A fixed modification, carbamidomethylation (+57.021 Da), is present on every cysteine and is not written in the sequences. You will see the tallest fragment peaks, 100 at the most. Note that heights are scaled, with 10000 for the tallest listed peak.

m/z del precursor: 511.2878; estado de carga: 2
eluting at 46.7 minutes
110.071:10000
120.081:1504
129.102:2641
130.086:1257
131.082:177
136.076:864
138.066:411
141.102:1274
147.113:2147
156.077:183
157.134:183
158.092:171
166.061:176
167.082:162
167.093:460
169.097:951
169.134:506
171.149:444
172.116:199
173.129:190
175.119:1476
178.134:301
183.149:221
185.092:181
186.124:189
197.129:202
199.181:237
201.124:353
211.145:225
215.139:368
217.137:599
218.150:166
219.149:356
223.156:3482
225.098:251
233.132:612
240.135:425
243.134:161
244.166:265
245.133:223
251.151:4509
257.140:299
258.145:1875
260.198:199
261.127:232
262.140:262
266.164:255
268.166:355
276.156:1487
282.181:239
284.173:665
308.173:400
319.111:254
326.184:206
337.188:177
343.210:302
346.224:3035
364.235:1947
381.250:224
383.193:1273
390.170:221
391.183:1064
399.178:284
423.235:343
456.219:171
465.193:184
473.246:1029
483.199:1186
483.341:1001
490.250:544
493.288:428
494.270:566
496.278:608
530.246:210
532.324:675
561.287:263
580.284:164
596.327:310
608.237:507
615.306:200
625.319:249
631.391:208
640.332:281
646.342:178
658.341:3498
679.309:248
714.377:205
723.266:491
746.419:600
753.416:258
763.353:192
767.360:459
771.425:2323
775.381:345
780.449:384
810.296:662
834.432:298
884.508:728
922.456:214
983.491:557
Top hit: HLLPAVDEK
Probability: 0.99
Modified residues: none
Bond coverage: 8 of 8
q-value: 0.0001
Source protein: (Fe-S)-binding protein (GQ588_08490, A0A857DJ85)
Neutral mass: 1020.561 Da
Order not fixed by the main ion series: none
Interpreted peaks: y1 = 147.113, y2 = 276.156, y3 = 391.183, y4 = 490.250, y5 = 561.287, y6 = 658.341, y7 = 771.425, y8 = 884.508, b2 = 251.151, b3 = 364.235, b5 = 532.324, b6 = 631.391, b7 = 746.419, y1-H2O = 129.102, y1-NH3 = 130.086, y2-H2O = 258.145, y6-H2O = 640.332, y7-H2O = 753.416, b3-H2O = 346.224, a2 = 223.156, int PA-CO = 141.102, int PA = 169.097, int LP-CO = 183.149, int LP = 211.145, int PAV = 268.166, int LPA = 282.181, int LPAV = 381.250, int PAVD = 383.193, imm(H) = 110.071

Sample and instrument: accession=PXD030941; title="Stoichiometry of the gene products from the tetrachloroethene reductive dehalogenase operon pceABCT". The sample comes from Dehalobacter restrictus. Digestion of the proteins employed trypsin. Fragment spectra were generated by HCD and measured on Orbitrap Exploris 480.